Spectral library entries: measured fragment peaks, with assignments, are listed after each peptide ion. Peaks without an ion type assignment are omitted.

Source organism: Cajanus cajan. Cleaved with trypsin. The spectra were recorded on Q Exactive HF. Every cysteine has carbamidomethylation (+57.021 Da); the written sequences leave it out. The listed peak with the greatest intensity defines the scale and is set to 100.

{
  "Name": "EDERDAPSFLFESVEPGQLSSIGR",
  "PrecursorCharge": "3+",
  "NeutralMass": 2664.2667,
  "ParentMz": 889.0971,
  "peaks": [[171.11, 3, "int. IG"], [175.12, 6, "y1"], [201.12, 5, "int. LS"], [229.12, 4, "int. VE"], [283.14, 4, "int. PGQ"], [345.22, 3, "y3"], [519.29, 11, "y5"], [524.22, 4, "b9 2+"], [580.76, 4, "b10 2+"], [632.37, 10, "y6"], [654.30, 4, "b11 2+"], [716.28, 3, "b6"], [760.43, 4, "y7"], [817.45, 4, "y8"], [900.37, 5, "b8"], [914.50, 100, "y9"], [1025.54, 6, "y10-H2O"], [1043.55, 30, "y10"], [1047.44, 27, "b9"], [1142.62, 4, "y11"], [1160.52, 33, "b10"], [1229.65, 12, "y12"], [1307.59, 11, "b11"], [1358.69, 4, "y13"], [1436.62, 4, "b12"], [1505.67, 4, "b13-H2O"], [1751.77, 5, "b15"]]
}
Estimated confidence: high, 99%

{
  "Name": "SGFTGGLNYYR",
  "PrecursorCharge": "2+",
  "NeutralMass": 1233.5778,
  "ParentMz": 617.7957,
  "peaks": [[136.08, 10, "immonium Y"], [158.09, 5, "y1-NH3"], [159.08, 3, "int. TG"], [175.12, 36, "y1"], [216.10, 3, "int. TGG"], [221.13, 4, "int. FT-CO"], [228.13, 4, "int. LN"], [231.11, 3, "int. FT-H2O"], [249.12, 10, "int. FT"], [292.13, 14, "b3"], [321.16, 3, "y2-NH3"], [338.18, 5, "y2"], [501.25, 6, "y3"], [598.26, 4, "y4-NH3"], [615.29, 22, "y4"], [728.37, 12, "y5"], [785.40, 29, "y6"], [842.42, 100, "y7"], [943.46, 73, "y8"]]
}
Estimated confidence: high, 99%

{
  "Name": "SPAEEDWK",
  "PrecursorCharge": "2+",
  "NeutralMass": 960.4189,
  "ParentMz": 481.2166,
  "peaks": [[130.09, 52, "y1-NH3"], [147.11, 74, "y1"], [157.10, 72, "a2"], [159.09, 39, "immonium W"], [185.09, 44, "b2"], [238.12, 14, "b3-H2O"], [256.13, 20, "b3"], [316.17, 15, "y2-NH3"], [333.19, 100, "y2"], [437.70, 20, "y7 2+"], [445.16, 21, "int. AEED"], [448.22, 17, "y3"], [542.21, 32, "int. PAEED"], [559.25, 12, "y4-H2O"], [577.26, 14, "y4"], [706.30, 35, "y5"], [777.34, 87, "y6"]]
}
Estimated confidence: high, 99%

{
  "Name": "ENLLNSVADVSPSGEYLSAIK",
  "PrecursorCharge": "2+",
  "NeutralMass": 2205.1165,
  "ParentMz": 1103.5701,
  "peaks": [[136.08, 5, "immonium Y"], [147.11, 5, "y1"], [200.14, 7, "int. NL-CO"], [202.08, 7, "int. NS"], [226.08, 21, "b2-H2O"], [228.13, 8, "int. NL"], [244.09, 68, "b2"], [260.20, 5, "y2"], [297.16, 7, "int. LNS-H2O"], [301.15, 5, "int. NSV"], [315.17, 7, "int. LNS"], [329.18, 7, "a3"], [331.23, 6, "y3"], [339.17, 45, "b3-H2O"], [341.22, 15, "int. NLL"], [357.18, 61, "b3"], [371.16, 9, "int. PSGE"], [418.27, 25, "y4"], [452.25, 6, "b4-H2O"], [470.26, 6, "b4"], [531.35, 20, "y5"], [534.22, 8, "int. PSGEY"], [647.31, 15, "int. PSGEYL"], [653.33, 7, "b6-H2O"], [694.41, 30, "y6"], [880.48, 5, "y8"], [1064.56, 78, "y10"], [1151.59, 100, "y11"], [1250.66, 43, "y12"], [1365.69, 35, "y13"], [1418.72, 7, "y14-H2O"], [1436.73, 83, "y14"], [1535.79, 19, "y15"], [1622.83, 22, "y16"], [1736.88, 17, "y17"]]
}
Estimated confidence: high, 99%

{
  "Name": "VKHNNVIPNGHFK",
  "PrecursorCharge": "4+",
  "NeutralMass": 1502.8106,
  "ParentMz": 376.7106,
  "peaks": [[130.09, 53, "y1-NH3"], [147.11, 53, "y1"], [228.17, 12, "b2"], [288.65, 20, "b5-NH3 2+"], [294.18, 42, "y2"], [297.16, 20, "b5 2+"], [309.13, 27, "int. NGH"], [338.18, 13, "b6-NH3 2+"], [341.67, 15, "y6-NH3 2+"], [342.16, 12, "int. GHF"], [346.69, 16, "b6 2+"], [350.18, 60, "y6 2+"], [366.15, 19, "int. HNN"], [406.18, 40, "int. PNGH"], [431.24, 16, "y3"], [456.20, 11, "int. NGHF"], [465.22, 22, "int. HNNV"], [479.27, 12, "b4"], [488.26, 29, "y4"], [553.25, 24, "int. PNGHF"], [576.29, 48, "b5-NH3"], [585.28, 22, "y5-NH3"], [593.31, 40, "b5"], [602.31, 58, "y5"], [675.36, 7, "b6-NH3"], [682.33, 23, "y6-NH3"], [692.38, 13, "b6"], [699.36, 100, "y6"]]
}
Estimated confidence: high, 99%